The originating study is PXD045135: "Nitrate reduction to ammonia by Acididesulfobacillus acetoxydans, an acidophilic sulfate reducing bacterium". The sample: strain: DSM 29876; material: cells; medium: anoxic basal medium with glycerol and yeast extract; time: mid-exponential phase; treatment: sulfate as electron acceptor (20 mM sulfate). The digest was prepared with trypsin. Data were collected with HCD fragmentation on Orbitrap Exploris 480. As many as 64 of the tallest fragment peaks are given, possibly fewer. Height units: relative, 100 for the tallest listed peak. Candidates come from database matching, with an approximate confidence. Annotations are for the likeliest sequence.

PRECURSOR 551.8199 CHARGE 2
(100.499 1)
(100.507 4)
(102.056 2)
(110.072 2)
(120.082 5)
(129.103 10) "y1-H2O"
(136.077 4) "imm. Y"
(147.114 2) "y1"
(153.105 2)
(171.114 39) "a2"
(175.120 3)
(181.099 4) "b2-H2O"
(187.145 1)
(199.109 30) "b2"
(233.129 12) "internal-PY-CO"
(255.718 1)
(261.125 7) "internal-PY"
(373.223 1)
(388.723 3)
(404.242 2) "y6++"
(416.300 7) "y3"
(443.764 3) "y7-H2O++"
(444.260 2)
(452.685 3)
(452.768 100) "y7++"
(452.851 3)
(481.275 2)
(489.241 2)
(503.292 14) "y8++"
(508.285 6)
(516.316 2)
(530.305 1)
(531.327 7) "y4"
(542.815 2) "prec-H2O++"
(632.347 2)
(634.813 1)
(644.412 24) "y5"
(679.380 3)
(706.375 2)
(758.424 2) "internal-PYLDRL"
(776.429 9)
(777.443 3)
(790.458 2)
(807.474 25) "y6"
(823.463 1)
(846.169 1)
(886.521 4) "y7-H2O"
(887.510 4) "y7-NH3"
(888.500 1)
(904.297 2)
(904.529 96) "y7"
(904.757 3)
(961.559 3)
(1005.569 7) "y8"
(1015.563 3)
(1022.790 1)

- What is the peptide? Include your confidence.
  - PTPYLDRLK - 99%

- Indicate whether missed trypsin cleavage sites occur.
  The sequence shows 1: after R7.

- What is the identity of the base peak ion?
  Peak m/z 452.768 -> y7++: the last 7 residues (PYLDRLK), charge 2+.